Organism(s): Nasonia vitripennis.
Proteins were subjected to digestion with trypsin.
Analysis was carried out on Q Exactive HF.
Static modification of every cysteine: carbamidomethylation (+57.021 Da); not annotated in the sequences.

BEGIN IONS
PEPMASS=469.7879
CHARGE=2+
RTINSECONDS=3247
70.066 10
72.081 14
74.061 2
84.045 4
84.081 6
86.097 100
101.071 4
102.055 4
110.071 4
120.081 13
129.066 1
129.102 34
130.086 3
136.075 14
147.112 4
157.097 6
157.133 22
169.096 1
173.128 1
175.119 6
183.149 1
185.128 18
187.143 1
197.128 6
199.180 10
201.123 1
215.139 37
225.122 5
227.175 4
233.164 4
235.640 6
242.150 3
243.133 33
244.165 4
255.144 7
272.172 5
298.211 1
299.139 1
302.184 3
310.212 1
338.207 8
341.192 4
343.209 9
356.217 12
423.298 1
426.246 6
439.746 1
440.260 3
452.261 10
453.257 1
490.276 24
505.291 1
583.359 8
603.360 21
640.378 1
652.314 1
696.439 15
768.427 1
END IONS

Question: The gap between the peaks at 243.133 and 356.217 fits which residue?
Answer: Peak-to-peak difference 113.084; matches leucine or isoleucine (L/I), residue mass 113.084.

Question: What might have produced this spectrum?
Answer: EILIPTPR 0.99

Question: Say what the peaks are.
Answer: imm. P at 70.066; imm. T at 74.061; imm. E-H2O at 84.045; imm. L/I at 86.097; a1 at 102.055; y1 at 175.119; internal-IL-CO at 199.180; a2 at 215.139; b2-H2O at 225.122; internal-IL at 227.175; y4^2+ at 235.640; b2 at 243.133; y2-NH3 at 255.144; y2 at 272.172; b3-H2O at 338.207; b3 at 356.217; y4-H2O at 452.261; y5 at 583.359; y6 at 696.439

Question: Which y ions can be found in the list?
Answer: y1, y2, y4, y5 and y6.

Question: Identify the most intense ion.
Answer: Assignment for m/z 86.097: imm. L/I, i.e. the immonium ion of leucine or isoleucine.